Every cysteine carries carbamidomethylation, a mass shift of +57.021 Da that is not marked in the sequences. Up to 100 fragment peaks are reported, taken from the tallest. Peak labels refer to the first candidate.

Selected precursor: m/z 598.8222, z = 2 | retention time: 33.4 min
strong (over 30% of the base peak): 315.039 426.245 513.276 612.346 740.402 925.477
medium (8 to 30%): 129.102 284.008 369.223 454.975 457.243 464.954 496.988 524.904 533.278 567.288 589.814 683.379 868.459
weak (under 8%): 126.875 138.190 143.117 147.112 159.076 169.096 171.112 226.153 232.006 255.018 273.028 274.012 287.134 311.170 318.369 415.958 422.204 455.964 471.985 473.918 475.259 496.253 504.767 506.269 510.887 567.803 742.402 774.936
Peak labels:
| m/z | ion |
|---|---|
| 369.223 | y3 +PPR |
| 426.245 | y4 +G |
| 513.276 | y5 +S |
| 612.346 | y6 +V |
| 683.379 | y7 +A |
| 740.402 | y8 +G |
| 868.459 | y9 +Q |
| 171.112 | b2 +LG |
| 457.243 | b5 +TGQ |
| 925.477 | b11 |
| 504.767 | y11-H2O++ |
| 533.278 | y12-H2O++ |
| 311.170 | b4-H2O |
| 496.253 | b6-H2O |
| 567.288 | b7-H2O |
| 143.117 | a2 |
| 589.814 | parent-H2O++ |
| 159.076 | internal GT |
| 287.134 | internal TGQ |
Match: LGTGQGAVSGPPR (high)
Mods: none; Monoisotopic mass: 1195.6309 Da; Intensity explained: 61%; Protein's organism: Homo sapiens; Measured neutral mass: 1195.630 Da

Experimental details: Taxon: Homo sapiens. Fragmented by HCD.